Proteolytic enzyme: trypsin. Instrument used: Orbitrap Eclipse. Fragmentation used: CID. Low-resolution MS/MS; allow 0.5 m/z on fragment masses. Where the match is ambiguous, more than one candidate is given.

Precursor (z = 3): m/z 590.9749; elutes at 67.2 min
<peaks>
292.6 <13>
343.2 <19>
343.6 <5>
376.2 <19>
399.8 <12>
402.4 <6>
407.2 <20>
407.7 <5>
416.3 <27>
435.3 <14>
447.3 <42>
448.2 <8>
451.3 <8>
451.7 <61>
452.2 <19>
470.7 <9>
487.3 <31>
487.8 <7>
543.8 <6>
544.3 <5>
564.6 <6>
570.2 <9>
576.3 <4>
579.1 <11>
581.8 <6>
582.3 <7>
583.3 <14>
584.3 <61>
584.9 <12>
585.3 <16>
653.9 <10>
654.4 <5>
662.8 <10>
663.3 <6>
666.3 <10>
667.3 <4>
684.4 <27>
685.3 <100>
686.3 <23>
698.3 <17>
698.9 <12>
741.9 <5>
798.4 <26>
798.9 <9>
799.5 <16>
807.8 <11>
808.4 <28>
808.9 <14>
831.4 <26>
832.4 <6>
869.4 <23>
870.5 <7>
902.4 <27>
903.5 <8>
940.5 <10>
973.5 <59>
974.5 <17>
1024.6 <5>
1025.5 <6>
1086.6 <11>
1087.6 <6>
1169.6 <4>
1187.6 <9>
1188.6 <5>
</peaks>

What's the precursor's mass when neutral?
1769.903 Da, which is the difference m/z − 1.00728 multiplied by 3.

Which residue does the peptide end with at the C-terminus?
The residue is arginine (R).

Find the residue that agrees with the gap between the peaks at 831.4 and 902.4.
Between the peaks lies a gap of 71.0, matching alanine (A), for which the residue mass is 71.0.

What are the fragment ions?
mz,ion
376.2,y3 +SNR
447.3,y4 +A
584.3,y5 +H
685.3,y6 +T
343.2,y6^2
798.4,y7 +I
399.8,y7^2
869.4,y8 +A
940.5,y9 +A
470.7,y9^2
583.3,b2 +[TMTpro]-YD
684.4,b3 +T
831.4,b4 +F
902.4,b5 +A
451.7,b5^2
973.5,b6 +A
487.3,b6^2
1086.6,b7 +I
543.8,b7^2
1187.6,b8 +T
662.8,b9^2 +H
698.3,b10^2 +A
741.9,b11^2 +S
798.9,b12^2 +N
666.3,b3-H2O
1169.6,b8-H2O
653.9,b9-H2O^2
292.6,y5^2 or b2^2
435.3,y8^2 or y12^3
584.9,prec-H2O^3
448.2,y4 13C
686.3,y6 13C
832.4,b4 13C
870.5,y8 13C
903.5,b5 13C
974.5,b6 13C

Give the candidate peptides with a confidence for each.
[TMTpro]-YDTFAAITHASNR [99%]

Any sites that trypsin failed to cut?
It has none.

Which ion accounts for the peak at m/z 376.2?
Peak m/z 376.2 -> y3: the last 3 residues (SNR), charge 1+.

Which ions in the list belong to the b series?
b2, b3, b4, b5, b6, b7, b8, b9, b10, b11 and b12.